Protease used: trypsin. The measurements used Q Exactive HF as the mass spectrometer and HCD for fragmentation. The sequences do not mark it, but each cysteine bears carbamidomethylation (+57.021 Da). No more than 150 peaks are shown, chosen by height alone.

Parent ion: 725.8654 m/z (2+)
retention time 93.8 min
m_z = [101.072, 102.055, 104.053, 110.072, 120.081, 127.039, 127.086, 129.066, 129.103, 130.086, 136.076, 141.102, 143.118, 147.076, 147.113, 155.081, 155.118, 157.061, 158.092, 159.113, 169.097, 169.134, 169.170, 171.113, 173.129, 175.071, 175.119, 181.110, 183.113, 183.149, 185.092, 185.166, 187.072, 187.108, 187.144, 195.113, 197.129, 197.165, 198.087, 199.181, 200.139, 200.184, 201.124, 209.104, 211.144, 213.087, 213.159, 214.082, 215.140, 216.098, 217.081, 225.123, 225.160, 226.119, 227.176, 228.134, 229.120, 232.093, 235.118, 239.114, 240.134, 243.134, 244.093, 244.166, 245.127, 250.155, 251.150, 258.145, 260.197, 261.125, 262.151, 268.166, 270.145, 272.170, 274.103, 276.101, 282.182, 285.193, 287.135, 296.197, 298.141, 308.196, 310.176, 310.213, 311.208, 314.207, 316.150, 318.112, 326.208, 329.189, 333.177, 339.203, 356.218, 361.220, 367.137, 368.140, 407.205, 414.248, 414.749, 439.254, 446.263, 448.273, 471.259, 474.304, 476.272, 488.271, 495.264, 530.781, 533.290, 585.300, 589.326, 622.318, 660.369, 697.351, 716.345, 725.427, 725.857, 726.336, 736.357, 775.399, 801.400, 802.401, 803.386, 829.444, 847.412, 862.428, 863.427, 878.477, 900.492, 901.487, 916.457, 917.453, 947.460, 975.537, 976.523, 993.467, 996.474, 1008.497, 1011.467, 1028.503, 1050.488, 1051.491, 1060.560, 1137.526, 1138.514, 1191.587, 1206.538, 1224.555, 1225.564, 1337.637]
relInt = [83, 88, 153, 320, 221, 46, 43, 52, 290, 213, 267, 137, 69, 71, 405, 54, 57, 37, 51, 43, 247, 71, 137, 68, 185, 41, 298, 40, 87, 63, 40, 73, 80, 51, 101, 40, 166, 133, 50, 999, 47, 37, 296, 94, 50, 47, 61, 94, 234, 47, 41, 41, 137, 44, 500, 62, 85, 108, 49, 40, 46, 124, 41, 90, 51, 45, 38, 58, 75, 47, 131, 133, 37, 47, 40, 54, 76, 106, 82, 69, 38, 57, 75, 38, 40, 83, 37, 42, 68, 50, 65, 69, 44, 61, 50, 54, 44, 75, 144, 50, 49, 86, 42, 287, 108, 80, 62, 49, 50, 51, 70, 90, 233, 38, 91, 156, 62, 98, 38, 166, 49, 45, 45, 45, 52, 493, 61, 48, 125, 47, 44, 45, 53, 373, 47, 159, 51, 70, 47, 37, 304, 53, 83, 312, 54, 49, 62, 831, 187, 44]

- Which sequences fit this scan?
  {"LLSSGMSDADLVSR": "near certain"}

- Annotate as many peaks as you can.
  imm(M) 104.053, y1-NH3 158.092, y1 175.119, a2 199.181, a2 M+1 200.184, int SSG-H2O 214.082, b2 227.176, int SSG 232.093, y2-NH3 245.127, y2 262.151, int SDA 274.103, int SGM 276.101, b3-H2O 296.197, b3 314.207, y3 361.220, y4 474.304, y5 589.326, y6 660.369, y7 775.399, y8 862.428, y8 M+1 863.427, y9 993.467, y10 1050.488, y10 M+1 1051.491, y11 1137.526, y12-H2O 1206.538, y12 1224.555, y12 M+1 1225.564, y13 1337.637
Another precursor seems to contribute: APVAHPPYINMIK [z=2] - y1 147.113, b2 169.097, y2 260.197, b3 268.166, b4 339.203, y7 878.477, y8 975.537, b10 1060.560